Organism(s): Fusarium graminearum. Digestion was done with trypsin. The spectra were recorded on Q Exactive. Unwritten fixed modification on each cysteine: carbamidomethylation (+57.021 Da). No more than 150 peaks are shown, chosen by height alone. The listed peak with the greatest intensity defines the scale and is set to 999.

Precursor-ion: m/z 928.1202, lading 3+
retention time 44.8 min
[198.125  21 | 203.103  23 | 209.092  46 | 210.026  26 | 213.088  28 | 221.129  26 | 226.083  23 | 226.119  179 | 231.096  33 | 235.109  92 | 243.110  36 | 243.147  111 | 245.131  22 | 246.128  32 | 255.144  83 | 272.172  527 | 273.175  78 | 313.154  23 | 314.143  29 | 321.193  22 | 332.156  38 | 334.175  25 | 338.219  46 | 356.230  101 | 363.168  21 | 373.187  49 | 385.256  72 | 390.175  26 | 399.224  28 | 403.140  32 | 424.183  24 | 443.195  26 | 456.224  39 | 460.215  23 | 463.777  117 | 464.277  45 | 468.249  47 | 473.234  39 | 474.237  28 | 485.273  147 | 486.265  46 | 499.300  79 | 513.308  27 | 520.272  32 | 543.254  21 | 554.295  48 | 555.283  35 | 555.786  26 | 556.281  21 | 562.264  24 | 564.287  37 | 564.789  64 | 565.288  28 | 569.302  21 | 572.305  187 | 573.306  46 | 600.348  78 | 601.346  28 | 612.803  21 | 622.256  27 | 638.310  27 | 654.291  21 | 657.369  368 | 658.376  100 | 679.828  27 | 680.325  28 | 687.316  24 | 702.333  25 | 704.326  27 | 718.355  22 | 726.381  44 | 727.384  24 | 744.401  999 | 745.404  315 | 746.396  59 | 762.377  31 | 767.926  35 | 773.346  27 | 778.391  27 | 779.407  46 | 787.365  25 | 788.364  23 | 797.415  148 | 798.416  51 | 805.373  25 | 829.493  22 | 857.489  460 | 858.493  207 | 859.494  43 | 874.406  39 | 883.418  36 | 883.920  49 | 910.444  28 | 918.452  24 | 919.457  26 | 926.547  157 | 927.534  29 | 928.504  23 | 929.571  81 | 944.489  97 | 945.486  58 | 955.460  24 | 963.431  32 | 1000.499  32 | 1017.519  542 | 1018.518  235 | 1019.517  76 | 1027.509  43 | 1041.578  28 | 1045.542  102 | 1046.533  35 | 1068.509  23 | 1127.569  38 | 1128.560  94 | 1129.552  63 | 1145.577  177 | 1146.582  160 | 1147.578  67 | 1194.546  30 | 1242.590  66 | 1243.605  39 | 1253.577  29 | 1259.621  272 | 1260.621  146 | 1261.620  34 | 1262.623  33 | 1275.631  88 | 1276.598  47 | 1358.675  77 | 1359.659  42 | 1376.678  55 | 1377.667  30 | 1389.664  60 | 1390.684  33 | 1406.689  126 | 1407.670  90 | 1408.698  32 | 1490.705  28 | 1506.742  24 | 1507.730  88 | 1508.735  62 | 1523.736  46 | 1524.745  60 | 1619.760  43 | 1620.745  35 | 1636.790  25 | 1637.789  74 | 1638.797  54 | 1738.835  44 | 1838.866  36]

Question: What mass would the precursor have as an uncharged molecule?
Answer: Computed: 2781.339 Da. Method: (m/z − 1.00728) × 3.

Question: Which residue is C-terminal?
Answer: It is arginine (R).

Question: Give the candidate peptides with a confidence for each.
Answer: NKIESPQFTTETFNQCISGTNIPR
Certainty: 99%

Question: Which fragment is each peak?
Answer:
internal TT: 203.103
internal TE-H2O: 213.088
b2-NH3: 226.119
internal TE: 231.096
internal NQ: 243.110
b2: 243.147
y2-NH3: 255.144
y2: 272.172
y2 isotope: 273.175
b3-H2O: 338.219
b3: 356.230
internal TFN: 363.168
internal PQF: 373.187
y3: 385.256
internal FNQ: 390.175
internal NQC: 403.140
b4-NH3: 468.249
internal PQFT: 474.237
b4: 485.273
y4: 499.300
b5-H2O: 554.295
b5-NH3: 555.283
b5-NH3 isotope: 556.281
y10-H2O++: 564.287
b10-H2O++: 564.789
b10-H2O++ isotope: 565.288
b5: 572.305
b5 isotope: 573.306
y5: 600.348
y5 isotope: 601.346
b11++: 638.310
y6: 657.369
y6 isotope: 658.376
b12-H2O++: 679.828
b12-NH3++: 680.325
internal PQFTTE: 704.326
y7-H2O: 726.381
y7-H2O isotope: 727.384
y7: 744.401
y7 isotope: 745.404
b13++: 762.377
b7-H2O: 779.407
b7: 797.415
b7 isotope: 798.416
y8: 857.489
y8 isotope: 858.493
y8 2nd isotope: 859.494
b15-H2O++: 874.406
b15++: 883.418
b15++ isotope: 883.920
b8: 944.489
b8 isotope: 945.486
b16++: 963.431
y9-NH3: 1000.499
y9: 1017.519
y9 isotope: 1018.518
y9 2nd isotope: 1019.517
b9-H2O: 1027.509
b9: 1045.542
y10-H2O: 1127.569
b10-H2O: 1128.560
y10: 1145.577
y10 isotope: 1146.582
y10 2nd isotope: 1147.578
y11-NH3: 1242.590
y11: 1259.621
y11 isotope: 1260.621
y11 2nd isotope: 1261.620
y11 3rd isotope: 1262.623
b11: 1275.631
b12-H2O: 1358.675
b12-NH3: 1359.659
b12: 1376.678
y12-NH3: 1389.664
y12: 1406.689
y13-NH3: 1490.705
b13-NH3: 1506.742
y13: 1507.730
y13 isotope: 1508.735
b13: 1523.736
b13 isotope: 1524.745
b14-H2O: 1619.760
y14: 1636.790
b14: 1637.789
b14 isotope: 1638.797
y16: 1838.866

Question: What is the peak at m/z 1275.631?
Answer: Peak at m/z 1275.631, assigned b11: the first 11 residues (NKIESPQFTTE), charge 1+.

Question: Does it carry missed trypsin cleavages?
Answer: Yes, 1; the enzyme did not cut after K2.

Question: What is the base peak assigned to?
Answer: Identity of m/z 744.401: y7 - the last 7 residues (SGTNIPR), charge 1+.